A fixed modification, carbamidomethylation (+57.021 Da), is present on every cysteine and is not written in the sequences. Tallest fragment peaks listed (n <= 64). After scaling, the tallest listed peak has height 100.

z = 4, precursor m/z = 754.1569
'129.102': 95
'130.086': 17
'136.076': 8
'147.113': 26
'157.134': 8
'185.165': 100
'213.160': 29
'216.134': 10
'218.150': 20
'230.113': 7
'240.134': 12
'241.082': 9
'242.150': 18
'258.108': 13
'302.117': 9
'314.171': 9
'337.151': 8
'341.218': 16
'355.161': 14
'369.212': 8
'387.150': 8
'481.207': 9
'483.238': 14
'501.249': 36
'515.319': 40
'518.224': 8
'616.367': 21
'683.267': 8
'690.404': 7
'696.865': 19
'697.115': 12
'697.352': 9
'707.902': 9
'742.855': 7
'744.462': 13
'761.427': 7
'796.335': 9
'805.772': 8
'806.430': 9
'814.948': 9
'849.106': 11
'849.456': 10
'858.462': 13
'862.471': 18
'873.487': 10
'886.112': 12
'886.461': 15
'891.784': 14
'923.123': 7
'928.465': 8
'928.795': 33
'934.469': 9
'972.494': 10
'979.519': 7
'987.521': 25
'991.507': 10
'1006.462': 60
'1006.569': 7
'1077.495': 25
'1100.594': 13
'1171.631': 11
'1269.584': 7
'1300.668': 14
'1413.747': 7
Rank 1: VLQEESQNKEISSKIEALNEKTPSLAK - strong, 90%
Share of listed intensity explained: 39%
Residues the ladder does not order: V1-L2, S6-E20, P23-L25
Peaks accounted for:
185.17	a_2
129.10	y_1-H2O
515.32	y_5
213.16	b_2
147.11	y_1
616.37	y_6
218.15	y_2
130.09	y_1-NH3
341.22	b_3
744.46	y_7
314.17	int. IEA
805.77	y_22+++
369.21	int. PSLA
387.15	int. QEE

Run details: Sample source (organism): Homo sapiens. Sample conditions: clinical group: histologically normal; time: fetal; material: liver; extract: basic reversed-phase peptide fractionation; method: basic reversed-phase fractionation, LTQ Orbitrap Elite; fraction: 14. Peptides were generated by digestion with trypsin. Fragmentation used: HCD.